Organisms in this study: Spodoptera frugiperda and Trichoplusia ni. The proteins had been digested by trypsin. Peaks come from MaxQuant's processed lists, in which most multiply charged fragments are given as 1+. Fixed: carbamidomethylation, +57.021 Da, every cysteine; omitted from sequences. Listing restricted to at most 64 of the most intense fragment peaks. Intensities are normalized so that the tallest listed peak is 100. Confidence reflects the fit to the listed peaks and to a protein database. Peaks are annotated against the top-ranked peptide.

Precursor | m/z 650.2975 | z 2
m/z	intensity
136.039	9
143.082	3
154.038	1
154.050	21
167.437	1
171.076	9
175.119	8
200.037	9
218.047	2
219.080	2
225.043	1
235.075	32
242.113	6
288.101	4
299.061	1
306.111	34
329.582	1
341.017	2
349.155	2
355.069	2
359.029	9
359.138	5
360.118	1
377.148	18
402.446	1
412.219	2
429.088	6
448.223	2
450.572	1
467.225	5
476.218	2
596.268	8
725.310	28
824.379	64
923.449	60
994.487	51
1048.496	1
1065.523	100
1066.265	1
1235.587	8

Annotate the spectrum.
175.119 y1 | 467.225 y3 | 596.268 y4 | 725.310 y5 | 824.379 y6 | 923.449 y7 | 994.487 y8 | 1065.523 y9 | 235.075 b2 | 306.111 b3 | 377.148 b4 | 476.218 b5 | 1048.496 y9-NH3 | 171.076 b2-CH4SO | 242.113 b3-CH4SO | 288.101 b3-H2O | 359.138 b4-H2O | 412.219 b5-CH4SO | 349.155 a4 | 448.223 a5 | 143.082 int. AA | 219.080 int. M[Oxidation]A

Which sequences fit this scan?
1) SM[Oxidation]AAVVEEYER: 99%

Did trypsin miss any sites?
No, none.